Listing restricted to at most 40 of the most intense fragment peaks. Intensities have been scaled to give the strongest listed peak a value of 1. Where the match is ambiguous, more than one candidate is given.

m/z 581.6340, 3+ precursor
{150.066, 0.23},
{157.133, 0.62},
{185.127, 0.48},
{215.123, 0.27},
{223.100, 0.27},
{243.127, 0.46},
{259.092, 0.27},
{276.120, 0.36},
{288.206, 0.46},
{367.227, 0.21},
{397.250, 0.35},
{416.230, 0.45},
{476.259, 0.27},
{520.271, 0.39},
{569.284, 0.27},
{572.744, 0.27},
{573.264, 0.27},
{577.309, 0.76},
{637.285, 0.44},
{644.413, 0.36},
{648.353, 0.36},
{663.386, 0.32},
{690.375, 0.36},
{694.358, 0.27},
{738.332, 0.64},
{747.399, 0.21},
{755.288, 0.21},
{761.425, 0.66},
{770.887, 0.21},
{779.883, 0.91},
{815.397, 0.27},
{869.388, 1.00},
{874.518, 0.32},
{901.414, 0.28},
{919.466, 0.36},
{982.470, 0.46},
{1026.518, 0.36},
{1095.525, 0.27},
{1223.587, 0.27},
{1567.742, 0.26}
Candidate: IAPTHQIIMTEEGFR
Match probability: 0.99
PTMs: none; Elemental formula: C77H123N21O23S; Error: -1.1 ppm; Share of listed intensity explained: 46%; Taxon: Opisthorchis viverrini; Order taken from the database: P3-H5, E11-R15
Marked peaks:
637.285 y5
738.332 y6
869.388 y7
982.470 y8
1095.525 y9
1223.587 y10
779.883 y13(2+)
815.397 y14(2+)
185.127 b2
648.353 b6
761.425 b7
874.518 b8
770.887 y13-H2O(2+)
157.133 a2
259.092 int. EE

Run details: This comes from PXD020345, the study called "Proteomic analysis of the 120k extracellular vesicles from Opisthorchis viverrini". The biological material was derived from Opisthorchis viverrini. The study characterises the proteome of purified 120k extracellular vesicles secreted by adult Opisthorchis viverrini liver flukes. The vesicles were split by sequential extraction into surface peptides released by trypsin shaving, intravesicular cargo proteins and membrane proteins. Cargo and membrane proteins were each run on a gel and cut into five slices. Sample details: material: 120k extracellular vesicles from adult worm excretory/secretory products; medium: RPMI 1640 with 1% glucose; extract: surface peptides (trypsin shaving). Cleaved with trypsin. The measurements were made on TripleTOF 6600.